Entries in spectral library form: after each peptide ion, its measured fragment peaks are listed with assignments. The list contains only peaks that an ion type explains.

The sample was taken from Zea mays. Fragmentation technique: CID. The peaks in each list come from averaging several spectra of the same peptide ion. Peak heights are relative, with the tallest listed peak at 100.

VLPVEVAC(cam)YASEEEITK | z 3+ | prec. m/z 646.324
#1 326.17 → 32 (int PVE)
#2 425.24 → 12 (int PVEV)
#3 496.27 → 36 (int PVEVA)
#4 619.32 → 22 (y5)
#5 637.38 → 14 (b6)
#6 656.30 → 42 (int PVEVAC(cam))
#7 708.42 → 15 (b7)
#8 748.36 → 18 (y6)
#9 817.39 → 13 (y7-H2O)
#10 835.39 → 100 (y7)
#11 854.39 → 11 (y15-NH3²⁺)
#12 862.89 → 25 (y15²⁺)
#13 906.42 → 64 (y8)
#14 1069.50 → 17 (y9)
Probability: 0.99

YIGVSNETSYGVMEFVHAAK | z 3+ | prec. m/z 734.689
#1 249.16 → 96 (a2)
#2 277.15 → 52 (b2)
#3 289.18 → 12 (y3)
#4 331.12 → 35 (int SNE)
#5 334.17 → 45 (b3)
#6 405.24 → 19 (a4)
#7 426.24 → 35 (y4)
#8 433.24 → 15 (b4)
#9 451.19 → 15 (int YGVM)
#10 466.73 → 9 (y8²⁺)
#11 525.31 → 17 (y5)
#12 544.78 → 9 (y10²⁺)
#13 626.31 → 8 (y11²⁺)
#14 672.38 → 24 (y6)
#15 720.35 → 10 (y13²⁺)
#16 763.35 → 60 (b7)
#17 801.42 → 32 (y7)
#18 841.89 → 10 (y15²⁺)
#19 842.39 → 16 (y15²⁺+i)
#20 885.40 → 50 (y16²⁺)
#21 932.46 → 51 (y8)
#22 951.43 → 12 (b9)
#23 954.44 → 13 (y18-H2O²⁺)
#24 954.94 → 17 (y18-NH3²⁺)
#25 963.45 → 100 (y18²⁺)
#26 1088.55 → 48 (y10)
#27 1171.51 → 10 (b11)
#28 1338.64 → 8 (y12)
Probability: 0.99

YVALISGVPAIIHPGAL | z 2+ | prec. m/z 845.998
#1 235.14 → 6 (a2)
#2 263.14 → 10 (b2)
#3 334.17 → 35 (b3)
#4 357.21 → 10 (y4)
#5 397.28 → 5 (int VALI)
#6 419.26 → 15 (a4)
#7 447.26 → 42 (b4)
#8 494.27 → 6 (y5)
#9 560.33 → 24 (b5)
#10 561.35 → 8 (b5+i)
#11 607.34 → 7 (y6)
#12 629.36 → 7 (b6-H2O)
#13 647.37 → 8 (b6)
#14 686.38 → 8 (b7-H2O)
#15 704.39 → 19 (b7)
#16 803.45 → 15 (b8)
#17 888.52 → 100 (y9)
#18 987.59 → 10 (y10)
#19 1044.60 → 33 (y11)
#20 1131.64 → 54 (y12)
#21 1244.72 → 20 (y13)
#22 1428.85 → 6 (y15)
Probability: 0.99

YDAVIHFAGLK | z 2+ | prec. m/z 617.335
#1 251.09 → 12 (a2)
#2 279.10 → 25 (b2)
#3 350.13 → 44 (b3)
#4 421.20 → 30 (a4)
#5 442.77 → 12 (y8²⁺)
#6 449.20 → 27 (b4)
#7 478.28 → 39 (y9²⁺)
#8 535.32 → 30 (y5)
#9 535.79 → 9 (y10²⁺)
#10 562.29 → 5 (b5)
#11 608.33 → 11 (prec-H2O²⁺)
#12 672.37 → 70 (y6)
#13 699.34 → 11 (b6)
#14 700.35 → 6 (b6+i)
#15 785.45 → 100 (y7)
#16 884.52 → 30 (y8)
#17 955.55 → 36 (y9)
#18 974.45 → 6 (b9)
#19 975.45 → 7 (b9+i)
#20 1070.59 → 29 (y10)
Probability: 0.99

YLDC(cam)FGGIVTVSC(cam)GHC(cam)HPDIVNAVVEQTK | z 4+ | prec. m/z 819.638
#1 249.16 → 53 (a2)
#2 277.15 → 30 (b2)
#3 392.17 → 39 (b3)
#4 552.20 → 24 (b4)
#5 604.32 → 38 (y5)
#6 656.85 → 31 (y12²⁺)
#7 699.27 → 17 (b5)
#8 703.39 → 27 (y6)
#9 774.43 → 24 (y7)
#10 784.04 → 19 (y21³⁺)
#11 813.31 → 21 (b7)
#12 815.37 → 18 (prec-NH3⁴⁺)
#13 859.75 → 38 (y24³⁺)
#14 888.47 → 40 (y8)
#15 908.77 → 27 (y25³⁺)
#16 926.40 → 22 (b8)
#17 962.11 → 28 (y26³⁺)
#18 1000.45 → 100 (y27³⁺)
#19 1025.96 → 44 (y18²⁺)
#20 1038.14 → 19 (y28³⁺)
#21 1075.50 → 25 (y19²⁺)
#22 1126.02 → 39 (y20²⁺)
#23 1175.55 → 28 (y21²⁺)
Probability: 0.99